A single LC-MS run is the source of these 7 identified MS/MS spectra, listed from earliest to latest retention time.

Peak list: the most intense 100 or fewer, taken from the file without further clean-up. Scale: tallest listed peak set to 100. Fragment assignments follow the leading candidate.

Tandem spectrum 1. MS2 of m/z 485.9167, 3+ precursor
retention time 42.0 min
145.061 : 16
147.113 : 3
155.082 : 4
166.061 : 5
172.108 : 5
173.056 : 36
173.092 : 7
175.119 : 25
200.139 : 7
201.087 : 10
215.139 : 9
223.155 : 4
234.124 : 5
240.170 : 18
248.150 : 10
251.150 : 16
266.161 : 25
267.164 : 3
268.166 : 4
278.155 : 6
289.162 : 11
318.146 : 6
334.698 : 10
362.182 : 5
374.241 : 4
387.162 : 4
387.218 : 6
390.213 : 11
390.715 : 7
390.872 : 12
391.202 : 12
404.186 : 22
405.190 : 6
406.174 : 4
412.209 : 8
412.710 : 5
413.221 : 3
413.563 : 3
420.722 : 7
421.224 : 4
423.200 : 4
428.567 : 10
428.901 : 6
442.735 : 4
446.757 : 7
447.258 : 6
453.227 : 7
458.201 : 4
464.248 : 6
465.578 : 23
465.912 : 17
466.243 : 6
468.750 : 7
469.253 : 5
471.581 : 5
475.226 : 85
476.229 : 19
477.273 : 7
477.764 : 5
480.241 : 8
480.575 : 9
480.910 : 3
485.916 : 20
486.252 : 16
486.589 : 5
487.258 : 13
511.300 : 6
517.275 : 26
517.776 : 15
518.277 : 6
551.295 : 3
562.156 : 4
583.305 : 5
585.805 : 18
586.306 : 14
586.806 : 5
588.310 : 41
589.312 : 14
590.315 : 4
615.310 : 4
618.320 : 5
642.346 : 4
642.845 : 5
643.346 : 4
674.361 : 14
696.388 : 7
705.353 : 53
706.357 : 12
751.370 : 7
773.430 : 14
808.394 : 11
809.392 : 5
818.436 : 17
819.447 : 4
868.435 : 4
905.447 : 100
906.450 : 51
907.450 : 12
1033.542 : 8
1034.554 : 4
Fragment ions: 175.119 -> y1, 404.186 -> y3, 475.226 -> y4, 588.310 -> y5, 751.370 -> y6, 808.394 -> y7, 905.447 -> y8, 453.227 -> y8++, 1033.542 -> y9, 517.275 -> y9++, 585.805 -> y10++, 390.872 -> y10+++, 642.346 -> y11++, 428.567 -> y11+++, 173.056 -> b1, 423.200 -> b3, 551.295 -> b4, 868.435 -> b7, 387.162 -> y3-NH3, 458.201 -> y4-NH3, 145.061 -> a1, 480.241 -> prec-NH3+++, 485.916 -> prec+++, 155.082 -> PG internal, 223.155 -> IH-CO internal, 251.150 -> IH internal, 266.161 -> HK internal, 318.146 -> PGY internal, 267.164 -> HK internal 13C, 405.190 -> y3 13C, 428.901 -> y11+++ 13C, 476.229 -> y4 13C, 480.575 -> prec-NH3+++ 13C, 480.910 -> prec-NH3+++ 13C2, 486.252 -> prec+++ 13C, 486.589 -> prec+++ 13C2, 517.776 -> y9++ 13C, 518.277 -> y9++ 13C2, 586.306 -> y10++ 13C, 586.806 -> y10++ 13C2, 589.312 -> y5 13C, 590.315 -> y5 13C2, 642.845 -> y11++ 13C, 643.346 -> y11++ 13C2, 809.392 -> y7 13C, 906.450 -> y8 13C, 907.450 -> y8 13C2, 1034.554 -> y9 13C
Interpretation: [Carbamyl]-EIHKPGYLANDR - high

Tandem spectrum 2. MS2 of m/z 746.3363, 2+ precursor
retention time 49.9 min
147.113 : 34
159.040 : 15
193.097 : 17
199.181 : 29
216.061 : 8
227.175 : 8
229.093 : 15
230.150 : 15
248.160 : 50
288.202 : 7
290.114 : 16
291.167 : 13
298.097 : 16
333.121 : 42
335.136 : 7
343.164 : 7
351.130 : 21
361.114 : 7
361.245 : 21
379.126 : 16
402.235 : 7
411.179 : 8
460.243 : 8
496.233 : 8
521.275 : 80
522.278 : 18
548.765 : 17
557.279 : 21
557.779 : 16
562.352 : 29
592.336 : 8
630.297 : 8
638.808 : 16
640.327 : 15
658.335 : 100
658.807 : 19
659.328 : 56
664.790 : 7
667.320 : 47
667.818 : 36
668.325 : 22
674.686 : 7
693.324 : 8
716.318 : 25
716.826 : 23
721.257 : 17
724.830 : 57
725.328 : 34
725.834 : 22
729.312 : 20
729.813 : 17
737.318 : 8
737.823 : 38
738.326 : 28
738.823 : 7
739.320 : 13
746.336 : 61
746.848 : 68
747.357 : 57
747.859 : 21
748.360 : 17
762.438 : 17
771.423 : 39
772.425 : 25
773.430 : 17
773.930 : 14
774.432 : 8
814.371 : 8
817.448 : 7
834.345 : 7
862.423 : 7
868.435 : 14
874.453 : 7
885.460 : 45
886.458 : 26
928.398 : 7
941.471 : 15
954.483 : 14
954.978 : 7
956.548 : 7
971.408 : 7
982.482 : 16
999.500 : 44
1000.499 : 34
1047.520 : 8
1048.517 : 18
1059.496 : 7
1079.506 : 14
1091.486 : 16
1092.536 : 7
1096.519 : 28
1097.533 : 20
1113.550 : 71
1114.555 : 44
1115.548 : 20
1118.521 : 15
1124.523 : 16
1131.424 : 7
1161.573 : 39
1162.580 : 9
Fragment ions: 147.113 -> y1, 248.160 -> y2, 361.245 -> y3, 521.275 -> y4, 658.335 -> y5, 771.423 -> y6, 885.460 -> y7, 999.500 -> y8, 1113.550 -> y9, 557.279 -> y9++, 638.808 -> y10++, 667.320 -> y11++, 159.040 -> b1, 216.061 -> b2, 379.126 -> b3, 721.257 -> b6, 834.345 -> b7, 971.408 -> b8, 1131.424 -> b9, 230.150 -> y2-H2O, 640.327 -> y5-H2O, 868.435 -> y7-NH3, 982.482 -> y8-NH3, 1096.519 -> y9-NH3, 548.765 -> y9-NH3++, 630.297 -> y10-NH3++, 658.807 -> y11-NH3++, 361.114 -> b3-H2O, 351.130 -> a3, 737.823 -> prec-NH3++, 746.336 -> prec++, 229.093 -> NN internal, 298.097 -> HC[Carbamidomethyl] internal, 335.136 -> GYN internal, 411.179 -> IHC[Carbamidomethyl] internal, 522.278 -> y4 13C, 557.779 -> y9++ 13C, 667.818 -> y11++ 13C, 668.325 -> y11++ 13C2, 738.326 -> prec-NH3++ 13C, 738.823 -> prec-NH3++ 13C2, 739.320 -> prec-NH3++ 13C3, 772.425 -> y6 13C, 773.430 -> y6 13C2, 774.432 -> y6 13C3, 886.458 -> y7 13C, 1000.499 -> y8 13C, 1114.555 -> y9 13C
Interpretation: [Carbamyl]-DGYNNNIHC[Carbamidomethyl]LTK - high

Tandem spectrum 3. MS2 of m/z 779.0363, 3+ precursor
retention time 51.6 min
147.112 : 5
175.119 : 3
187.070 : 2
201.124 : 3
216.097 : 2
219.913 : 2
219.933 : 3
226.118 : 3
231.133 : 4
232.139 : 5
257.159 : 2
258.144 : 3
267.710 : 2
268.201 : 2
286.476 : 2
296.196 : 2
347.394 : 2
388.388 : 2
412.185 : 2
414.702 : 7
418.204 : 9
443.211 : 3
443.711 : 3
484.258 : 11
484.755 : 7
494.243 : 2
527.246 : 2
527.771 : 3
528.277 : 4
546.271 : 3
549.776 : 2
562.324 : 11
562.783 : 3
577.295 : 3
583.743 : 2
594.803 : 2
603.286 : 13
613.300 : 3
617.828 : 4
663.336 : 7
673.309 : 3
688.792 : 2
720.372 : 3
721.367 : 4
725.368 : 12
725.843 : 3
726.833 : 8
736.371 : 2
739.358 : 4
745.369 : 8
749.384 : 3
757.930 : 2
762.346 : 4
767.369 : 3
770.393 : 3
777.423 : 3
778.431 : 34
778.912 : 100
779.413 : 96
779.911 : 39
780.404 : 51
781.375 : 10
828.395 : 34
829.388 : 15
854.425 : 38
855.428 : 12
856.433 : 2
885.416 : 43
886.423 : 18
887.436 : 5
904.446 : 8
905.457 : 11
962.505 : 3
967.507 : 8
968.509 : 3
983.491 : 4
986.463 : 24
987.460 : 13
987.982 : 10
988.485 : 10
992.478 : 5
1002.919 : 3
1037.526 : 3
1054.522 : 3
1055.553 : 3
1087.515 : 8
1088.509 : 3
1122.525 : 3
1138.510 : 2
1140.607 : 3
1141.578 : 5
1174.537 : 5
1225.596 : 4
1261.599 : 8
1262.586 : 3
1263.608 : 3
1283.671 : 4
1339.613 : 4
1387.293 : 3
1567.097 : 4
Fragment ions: 175.119 -> y1, 232.139 -> y2, 418.204 -> y4, 546.271 -> y5, 603.286 -> y6, 828.395 -> y8, 414.702 -> y8++, 885.416 -> y9, 443.211 -> y9++, 986.463 -> y10, 1087.515 -> y11, 1174.537 -> y12, 829.388 -> y17-H2O++, 226.118 -> b2-CH4SO, 258.144 -> AVS internal, 886.423 -> y9 13C, 987.460 -> y10 13C, 1088.509 -> y11 13C
Interpretation: [Carbamyl]-M[Oxidation]VLAVSDGELSSTTGPQGQGEGR - high

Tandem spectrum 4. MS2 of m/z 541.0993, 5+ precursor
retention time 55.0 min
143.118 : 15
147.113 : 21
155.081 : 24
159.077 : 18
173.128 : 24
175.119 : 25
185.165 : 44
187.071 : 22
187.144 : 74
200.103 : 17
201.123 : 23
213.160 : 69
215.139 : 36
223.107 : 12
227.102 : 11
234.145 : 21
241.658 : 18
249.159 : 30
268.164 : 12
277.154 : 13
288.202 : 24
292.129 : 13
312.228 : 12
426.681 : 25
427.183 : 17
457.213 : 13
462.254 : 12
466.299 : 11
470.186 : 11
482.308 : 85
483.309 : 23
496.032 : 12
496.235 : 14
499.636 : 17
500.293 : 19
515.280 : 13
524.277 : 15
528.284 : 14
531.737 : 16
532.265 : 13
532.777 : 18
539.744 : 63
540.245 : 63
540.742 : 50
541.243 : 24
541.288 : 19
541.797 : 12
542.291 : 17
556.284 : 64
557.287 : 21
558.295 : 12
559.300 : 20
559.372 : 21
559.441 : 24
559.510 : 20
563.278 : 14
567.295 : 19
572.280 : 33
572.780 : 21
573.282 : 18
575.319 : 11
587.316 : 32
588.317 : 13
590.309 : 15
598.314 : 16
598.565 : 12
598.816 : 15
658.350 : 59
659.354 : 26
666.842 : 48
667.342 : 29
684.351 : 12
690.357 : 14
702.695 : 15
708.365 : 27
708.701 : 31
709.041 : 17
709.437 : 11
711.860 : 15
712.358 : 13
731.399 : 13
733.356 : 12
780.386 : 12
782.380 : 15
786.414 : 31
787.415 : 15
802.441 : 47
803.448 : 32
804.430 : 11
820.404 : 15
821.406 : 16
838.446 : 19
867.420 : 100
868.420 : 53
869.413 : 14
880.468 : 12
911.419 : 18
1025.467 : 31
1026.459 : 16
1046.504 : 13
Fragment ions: 147.113 -> y1, 234.145 -> y2, 462.254 -> y4, 590.309 -> y5, 820.404 -> y7, 1046.504 -> y9, 572.280 -> y10++, 708.365 -> y20+++, 213.160 -> b2, 312.228 -> b3, 466.299 -> b5, 563.278 -> y10-H2O++, 711.860 -> y13-NH3++, 185.165 -> a2, 572.780 -> y10++ 13C, 573.282 -> y10++ 13C2, 708.701 -> y20+++ 13C, 709.041 -> y20+++ 13C2, 712.358 -> y13-NH3++ 13C, 821.406 -> y7 13C
Interpretation: VLVPGIPGHHAAIKPAPPQ[Deamidated]TEQVESK - high

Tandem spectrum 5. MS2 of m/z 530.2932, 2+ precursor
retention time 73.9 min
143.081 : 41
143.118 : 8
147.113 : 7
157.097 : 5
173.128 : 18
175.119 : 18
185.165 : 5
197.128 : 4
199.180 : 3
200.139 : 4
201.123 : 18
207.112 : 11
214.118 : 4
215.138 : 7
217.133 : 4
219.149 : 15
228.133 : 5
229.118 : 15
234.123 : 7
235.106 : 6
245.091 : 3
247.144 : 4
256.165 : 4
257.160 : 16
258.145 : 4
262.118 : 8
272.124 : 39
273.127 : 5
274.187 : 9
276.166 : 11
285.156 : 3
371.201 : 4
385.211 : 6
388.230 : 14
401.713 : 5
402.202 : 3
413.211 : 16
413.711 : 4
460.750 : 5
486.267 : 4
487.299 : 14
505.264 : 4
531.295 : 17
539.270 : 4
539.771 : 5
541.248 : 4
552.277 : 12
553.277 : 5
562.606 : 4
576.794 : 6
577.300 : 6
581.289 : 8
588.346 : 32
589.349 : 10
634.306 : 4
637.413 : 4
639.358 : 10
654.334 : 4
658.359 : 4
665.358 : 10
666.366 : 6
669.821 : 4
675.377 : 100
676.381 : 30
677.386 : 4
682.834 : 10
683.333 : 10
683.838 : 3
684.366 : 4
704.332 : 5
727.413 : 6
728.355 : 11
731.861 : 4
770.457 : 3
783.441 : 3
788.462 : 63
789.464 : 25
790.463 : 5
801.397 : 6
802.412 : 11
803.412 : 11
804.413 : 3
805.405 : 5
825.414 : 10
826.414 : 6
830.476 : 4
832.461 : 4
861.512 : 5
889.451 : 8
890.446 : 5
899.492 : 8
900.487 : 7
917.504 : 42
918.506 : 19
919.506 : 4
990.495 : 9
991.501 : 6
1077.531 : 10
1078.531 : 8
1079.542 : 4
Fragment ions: 175.119 -> y1, 274.187 -> y2, 388.230 -> y3, 487.299 -> y4, 588.346 -> y5, 675.377 -> y6, 788.462 -> y7, 917.504 -> y8, 143.081 -> b1, 272.124 -> b2, 385.211 -> b3, 257.160 -> y2-NH3, 371.201 -> y3-NH3, 770.457 -> y7-H2O, 899.492 -> y8-H2O, 173.128 -> LS-CO internal, 201.123 -> LS internal, 214.118 -> VN internal, 273.127 -> b2 13C, 589.349 -> y5 13C, 676.381 -> y6 13C, 677.386 -> y6 13C2, 789.464 -> y7 13C, 790.463 -> y7 13C2, 918.506 -> y8 13C, 919.506 -> y8 13C2
Interpretation: [Carbamyl]-VELSTVNVR - high

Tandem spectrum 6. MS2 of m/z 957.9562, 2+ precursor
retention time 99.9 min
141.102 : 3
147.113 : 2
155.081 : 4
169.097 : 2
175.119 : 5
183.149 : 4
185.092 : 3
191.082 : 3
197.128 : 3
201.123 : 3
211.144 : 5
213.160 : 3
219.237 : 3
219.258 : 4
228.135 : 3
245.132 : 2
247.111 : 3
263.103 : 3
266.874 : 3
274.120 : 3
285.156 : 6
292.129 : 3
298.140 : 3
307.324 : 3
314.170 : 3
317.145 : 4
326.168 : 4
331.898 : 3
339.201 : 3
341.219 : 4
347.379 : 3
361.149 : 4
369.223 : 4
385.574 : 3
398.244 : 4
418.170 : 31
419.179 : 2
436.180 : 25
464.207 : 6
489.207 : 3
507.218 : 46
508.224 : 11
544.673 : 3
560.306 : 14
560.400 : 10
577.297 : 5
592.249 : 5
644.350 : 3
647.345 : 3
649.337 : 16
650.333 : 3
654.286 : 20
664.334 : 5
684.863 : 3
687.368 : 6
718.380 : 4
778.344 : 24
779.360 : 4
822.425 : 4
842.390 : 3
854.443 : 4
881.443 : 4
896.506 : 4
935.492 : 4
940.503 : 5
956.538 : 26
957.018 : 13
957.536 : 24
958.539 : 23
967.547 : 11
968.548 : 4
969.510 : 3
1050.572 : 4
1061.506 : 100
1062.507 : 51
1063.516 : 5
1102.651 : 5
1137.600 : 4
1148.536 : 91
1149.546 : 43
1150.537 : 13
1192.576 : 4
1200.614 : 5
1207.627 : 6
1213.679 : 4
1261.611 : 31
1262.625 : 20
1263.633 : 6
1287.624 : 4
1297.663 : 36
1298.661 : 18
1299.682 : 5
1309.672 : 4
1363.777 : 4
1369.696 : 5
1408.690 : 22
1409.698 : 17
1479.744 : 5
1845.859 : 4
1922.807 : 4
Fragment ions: 175.119 -> y1, 592.249 -> y4, 778.344 -> y6, 1061.506 -> y9, 1148.536 -> y10, 1261.611 -> y11, 1408.690 -> y12, 1479.744 -> y13, 191.082 -> b1, 292.129 -> b2, 436.180 -> b4, 507.218 -> b5, 654.286 -> b6, 274.120 -> b2-H2O, 361.149 -> b3-H2O, 418.170 -> b4-H2O, 489.207 -> b5-H2O, 185.092 -> SP internal, 201.123 -> LS internal, 228.135 -> VQ internal, 317.145 -> TSGA internal, 508.224 -> b5 13C, 1062.507 -> y9 13C, 1063.516 -> y9 13C2, 1149.546 -> y10 13C, 1262.625 -> y11 13C, 1263.633 -> y11 13C2, 1409.698 -> y12 13C
Interpretation: [Carbamyl]-FTSGAFLSPSVSVQEC[Carbamidomethyl]R - high

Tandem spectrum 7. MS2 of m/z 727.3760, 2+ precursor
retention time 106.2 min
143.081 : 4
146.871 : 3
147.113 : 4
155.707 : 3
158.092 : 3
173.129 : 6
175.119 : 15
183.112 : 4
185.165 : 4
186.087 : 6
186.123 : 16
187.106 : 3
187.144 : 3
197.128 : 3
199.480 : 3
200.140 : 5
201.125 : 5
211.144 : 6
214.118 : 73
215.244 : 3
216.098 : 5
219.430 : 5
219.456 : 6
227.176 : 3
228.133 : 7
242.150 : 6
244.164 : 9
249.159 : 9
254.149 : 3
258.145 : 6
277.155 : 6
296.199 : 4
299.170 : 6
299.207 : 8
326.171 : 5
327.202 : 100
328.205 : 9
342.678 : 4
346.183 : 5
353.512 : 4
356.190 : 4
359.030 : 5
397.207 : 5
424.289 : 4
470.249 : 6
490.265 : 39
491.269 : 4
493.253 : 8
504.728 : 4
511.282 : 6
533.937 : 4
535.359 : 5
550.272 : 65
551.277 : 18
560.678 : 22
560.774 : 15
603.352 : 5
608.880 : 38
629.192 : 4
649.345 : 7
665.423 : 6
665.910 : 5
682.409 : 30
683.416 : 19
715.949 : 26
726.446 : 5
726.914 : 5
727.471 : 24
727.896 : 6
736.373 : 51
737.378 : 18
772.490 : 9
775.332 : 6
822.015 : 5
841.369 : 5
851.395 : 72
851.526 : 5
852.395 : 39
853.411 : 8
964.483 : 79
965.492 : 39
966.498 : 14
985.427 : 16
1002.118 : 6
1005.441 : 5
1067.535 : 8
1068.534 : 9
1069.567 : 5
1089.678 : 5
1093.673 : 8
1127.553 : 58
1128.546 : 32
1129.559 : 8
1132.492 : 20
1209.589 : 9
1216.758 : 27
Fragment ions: 175.119 -> y1, 346.183 -> y3, 493.253 -> y4, 550.272 -> y5, 649.345 -> y6, 736.373 -> y7, 851.395 -> y8, 964.483 -> y9, 1127.553 -> y10, 214.118 -> b2, 327.202 -> b3, 490.265 -> b4, 603.352 -> b5, 158.092 -> y1-NH3, 186.123 -> a2, 299.207 -> a3, 187.106 -> SV internal, 227.176 -> IL internal, 249.159 -> LY-CO internal, 277.155 -> LY internal, 328.205 -> b3 13C, 491.269 -> b4 13C, 551.277 -> y5 13C, 737.378 -> y7 13C, 852.395 -> y8 13C, 965.492 -> y9 13C, 966.498 -> y9 13C2
Interpretation: [Carbamyl]-GILYIDSVGFNGR - high

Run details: The biological source of the sample is Homo sapiens. The sample: strain: NB4; material: cells; medium: RPMI-1640; method: label-free nanoLC-MS/MS, Q Exactive, Top10 HCD. Cleavage enzyme: trypsin. Fragmentation technique: HCD.